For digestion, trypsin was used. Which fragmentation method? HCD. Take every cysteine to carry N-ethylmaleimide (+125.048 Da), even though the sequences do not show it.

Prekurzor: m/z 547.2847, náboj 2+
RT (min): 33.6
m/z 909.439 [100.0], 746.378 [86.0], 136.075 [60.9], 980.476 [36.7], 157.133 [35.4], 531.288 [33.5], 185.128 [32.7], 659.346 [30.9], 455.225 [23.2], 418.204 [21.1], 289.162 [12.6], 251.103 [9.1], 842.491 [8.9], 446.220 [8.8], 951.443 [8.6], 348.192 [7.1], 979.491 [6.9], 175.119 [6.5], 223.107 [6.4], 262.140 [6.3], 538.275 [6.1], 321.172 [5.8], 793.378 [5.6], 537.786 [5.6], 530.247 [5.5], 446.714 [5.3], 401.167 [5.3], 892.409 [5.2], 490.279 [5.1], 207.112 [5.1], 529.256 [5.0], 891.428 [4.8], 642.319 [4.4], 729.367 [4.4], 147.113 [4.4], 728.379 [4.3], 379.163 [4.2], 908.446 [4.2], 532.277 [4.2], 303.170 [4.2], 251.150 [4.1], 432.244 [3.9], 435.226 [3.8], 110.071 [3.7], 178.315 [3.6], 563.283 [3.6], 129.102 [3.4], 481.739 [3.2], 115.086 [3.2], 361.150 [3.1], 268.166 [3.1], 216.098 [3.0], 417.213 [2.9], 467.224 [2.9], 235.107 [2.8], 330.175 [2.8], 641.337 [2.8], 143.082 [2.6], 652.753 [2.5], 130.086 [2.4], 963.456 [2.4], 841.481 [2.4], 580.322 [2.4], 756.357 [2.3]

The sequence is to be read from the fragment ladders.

Precursor: m/z 547.2847; charge: 2+; neutral mass: 1092.555 Da.

For the y series, read from the C-terminus and start from water plus a proton (19.018):
y1 175.119: +156.101 = R
y2 289.162: +114.043 = N
y3 418.204: +129.042 = E
y4 531.288: +113.084 = L/I
y5 659.346: +128.058 = Q
y6 746.378: +87.032 = S
y7 909.439: +163.061 = Y
y8 980.476: +71.037 = A
Intact peptide (MH+) less the final y ion: 113.09 = L/I

b series (read from the N-terminus; start 1.007, a proton):
b2 185.128: +184.121 = perhaps A + L/I (order unknown)
b3 348.192: +163.064 = Y
b4 435.226: +87.034 = S
b5 563.283: +128.057 = Q

The matching peptide is LAYSQIENR; 1092.556 Da is its calculated mass. The mass differences alone cannot distinguish L from I.

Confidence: 0.99
Labelled peaks: 136.075 [imm(Y)], 157.133 [a2], 175.119 [y1], 185.128 [b2], 207.112 [internal AY-28], 216.098 [internal SQ], 223.107 [internal YS-28], 235.107 [internal AY], 251.103 [internal YS], 289.162 [y2], 321.172 [y5-18(2+)], 330.175 [y5(2+)], 348.192 [b3], 361.150 [internal YSQ-18], 379.163 [internal YSQ], 417.213 [b4-18], 418.204 [y3], 435.226 [b4], 446.220 [y7-18(2+)], 446.714 [y7-17(2+)], 455.225 [y7(2+)], 481.739 [y8-18(2+)], 531.288 [y4], 538.275 [prec-18(2+)], 563.283 [b5], 641.337 [y5-18], 642.319 [y5-17], 659.346 [y5], 746.378 [y6], 891.428 [y7-18], 892.409 [y7-17], 909.439 [y7], 963.456 [y8-17], 980.476 [y8]